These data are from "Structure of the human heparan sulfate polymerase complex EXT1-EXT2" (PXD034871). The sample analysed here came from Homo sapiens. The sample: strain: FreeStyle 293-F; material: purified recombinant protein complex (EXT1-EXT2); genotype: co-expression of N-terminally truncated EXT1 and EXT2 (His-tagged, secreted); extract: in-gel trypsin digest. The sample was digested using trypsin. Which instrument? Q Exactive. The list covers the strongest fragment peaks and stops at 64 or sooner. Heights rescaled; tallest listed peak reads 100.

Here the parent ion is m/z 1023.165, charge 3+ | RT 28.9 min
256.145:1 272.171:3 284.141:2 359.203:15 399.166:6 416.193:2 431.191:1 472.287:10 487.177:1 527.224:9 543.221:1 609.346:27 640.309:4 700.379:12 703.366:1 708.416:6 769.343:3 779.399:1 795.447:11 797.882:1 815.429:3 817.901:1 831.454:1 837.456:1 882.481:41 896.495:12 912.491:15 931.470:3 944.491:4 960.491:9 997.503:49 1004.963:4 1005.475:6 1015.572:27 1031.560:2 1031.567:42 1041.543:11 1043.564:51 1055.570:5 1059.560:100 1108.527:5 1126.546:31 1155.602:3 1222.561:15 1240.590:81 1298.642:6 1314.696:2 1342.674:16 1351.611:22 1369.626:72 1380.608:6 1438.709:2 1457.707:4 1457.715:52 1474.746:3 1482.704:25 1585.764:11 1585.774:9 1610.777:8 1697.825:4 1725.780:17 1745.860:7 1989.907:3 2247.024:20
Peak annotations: 256.145 PW-CO internal, 272.171 y2, 284.141 PW internal, 359.203 y3, 399.166 PWD internal, 431.191 b4, 472.287 y4, 527.224 PWDQ internal, 609.346 y5, 640.309 PWDQL internal, 700.379 b6, 708.416 y6, 795.447 y7, 882.481 y8, 960.491 b8, 997.503 y9, 1004.963 y17++, 1031.567 a9, 1041.543 b9-H2O, 1059.560 b9, 1108.527 y10-H2O, 1126.546 y10, 1240.590 y11, 1351.611 y12-H2O, 1369.626 y12, 1457.715 b12, 1482.704 y13, 1585.774 b13, 1610.777 y14
Proposed sequence: FPDALRP(ox)FVPWDQLENEDSSVHISPR
Certainty: 70%
Next best: anything else - 30%